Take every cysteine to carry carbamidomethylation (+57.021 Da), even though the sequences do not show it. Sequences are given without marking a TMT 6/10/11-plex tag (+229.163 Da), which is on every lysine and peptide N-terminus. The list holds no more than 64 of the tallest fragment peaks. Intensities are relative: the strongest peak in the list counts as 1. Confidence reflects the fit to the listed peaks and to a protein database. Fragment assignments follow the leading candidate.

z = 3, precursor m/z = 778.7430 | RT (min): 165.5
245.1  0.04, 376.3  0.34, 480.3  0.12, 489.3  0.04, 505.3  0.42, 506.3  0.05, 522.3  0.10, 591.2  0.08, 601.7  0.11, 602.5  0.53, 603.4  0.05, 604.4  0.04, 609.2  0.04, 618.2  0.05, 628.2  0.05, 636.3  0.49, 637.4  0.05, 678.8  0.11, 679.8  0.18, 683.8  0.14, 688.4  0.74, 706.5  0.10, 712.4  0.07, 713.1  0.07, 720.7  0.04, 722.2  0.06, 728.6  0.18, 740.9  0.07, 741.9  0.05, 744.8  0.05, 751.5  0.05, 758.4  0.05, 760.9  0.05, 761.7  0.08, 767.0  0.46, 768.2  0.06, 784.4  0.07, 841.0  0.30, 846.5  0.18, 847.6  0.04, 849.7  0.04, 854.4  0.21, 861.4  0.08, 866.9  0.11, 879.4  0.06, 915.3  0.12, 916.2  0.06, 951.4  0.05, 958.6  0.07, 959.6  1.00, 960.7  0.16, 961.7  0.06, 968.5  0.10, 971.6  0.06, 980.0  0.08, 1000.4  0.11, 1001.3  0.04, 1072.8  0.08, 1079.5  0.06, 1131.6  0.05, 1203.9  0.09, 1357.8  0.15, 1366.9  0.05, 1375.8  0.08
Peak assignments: 376.3 y1 +K, 505.3 y2 +E, 636.3 y3 +M, 854.4 y5 +SM, 968.5 y6 +N, 1131.6 y7 +Y, 1375.8 y9 +PF, 688.4 y9++, 744.8 y10++ +L, 866.9 y12++ +PF, 489.3 b2 +QM, 846.5 b5 +IPF, 959.6 b6 +L, 480.3 b6++, 1366.9 b9 +PFY, 683.8 b9++, 740.9 b10++ +N, 784.4 b11++ +S, 980.0 b14++ +MME, 951.4 y6-NH3, 841.0 b12-H2O++, 602.5 b8++ or b3, 915.3 b13++ or y13-NH3++, 506.3 y2 iso1, 637.4 y3 iso1, 847.6 b5 iso1, 960.7 b6 iso1
First choice: QMIPFLPFYNSMMEK [secure, 99%]
Precursor mass error: +1.9 ppm; Cleavages seen: 11 of 14; Protein match: Reticulon-like protein (PAPYR_1995, A0ABQ8UQI9); Species: Paratrimastix pyriformis; Neutral mass: 2333.207 Da; Order taken from the database: Q1-M2, P4-F5, P7-F8

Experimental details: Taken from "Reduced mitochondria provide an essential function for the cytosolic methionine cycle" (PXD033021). The specimen is from Paratrimastix pyriformis. Sample details: material: cells; tmt channels: differential centrifugation subcellular fractions (LOPIT). The digest was prepared with trypsin. The measurements used Orbitrap Fusion as the mass spectrometer and CID for fragmentation. Fragments were measured at unit resolution, so match them within 0.5 m/z.